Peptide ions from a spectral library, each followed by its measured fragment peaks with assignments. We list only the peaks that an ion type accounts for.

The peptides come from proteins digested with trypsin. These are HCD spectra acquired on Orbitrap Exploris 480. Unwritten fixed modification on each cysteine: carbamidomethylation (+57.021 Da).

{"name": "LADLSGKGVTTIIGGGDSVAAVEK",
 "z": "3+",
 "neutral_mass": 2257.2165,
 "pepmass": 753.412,
 "peak_list": {"102.055": [14, "imm. E"],"129.102": [60, "y1-H2O"],"143.118": [7, "internal-IG-CO"],"147.112": [9, "y1"],"157.133": [11, "a2"],"171.112": [7, "internal-IG"],"185.128": [11, "b2"],"228.134": [7, "internal-IGG"],"300.154": [13, "b3"],"446.261": [8, "y4"],"513.284": [22, "b11-H2O++"],"517.299": [9, "y5"],"551.787": [9, "y12++"],"569.825": [9, "b12-H2O++"],"703.399": [9, "y7"],"747.405": [11, "precursor-H2O+++"],"818.425": [9, "y8"],"841.475": [12, "b9"],"875.446": [12, "y9"],"932.468": [36, "y10"],"942.522": [7, "b10"],"989.490": [100, "y11"],"1025.557": [25, "b11-H2O"],"1043.568": [28, "b11"],"1102.571": [32, "y12"],"1138.644": [9, "b12-H2O"],"1156.657": [27, "b12"]}}
Conf.: 99%

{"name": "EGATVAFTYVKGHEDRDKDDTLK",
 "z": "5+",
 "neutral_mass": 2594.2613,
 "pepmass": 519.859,
 "peak_list": {"102.055": [12, "a1"],"110.071": [8, "imm. H"],"120.081": [100, "imm. F"],"129.102": [34, "y1-H2O"],"130.086": [12, "y1-NH3"],"136.076": [24, "imm. Y"],"143.118": [11, "internal-VA-CO"],"147.113": [17, "y1"],"169.060": [8, "b2-H2O"],"171.112": [9, "internal-VA"],"173.128": [29, "internal-TV-CO"],"187.144": [62, "internal-TL-CO"],"191.118": [29, "internal-AF-CO"],"201.123": [11, "internal-TV"],"215.139": [20, "internal-TL"],"219.113": [11, "internal-AF"],"341.145": [26, "b4-H2O"],"440.213": [12, "b5-H2O"],"511.252": [16, "b6-H2O"],"552.616": [16, "y14+++"],"553.280": [13, "y9++"],"606.970": [38, "y15+++"],"640.653": [98, "y16+++"],"689.677": [49, "y17+++"],"713.355": [50, "y18+++"],"714.838": [28, "y12++"],"746.375": [8, "y19+++"],"778.888": [23, "y13++"],"828.421": [17, "y14++"],"909.950": [9, "y15++"]}}
Conf.: 99%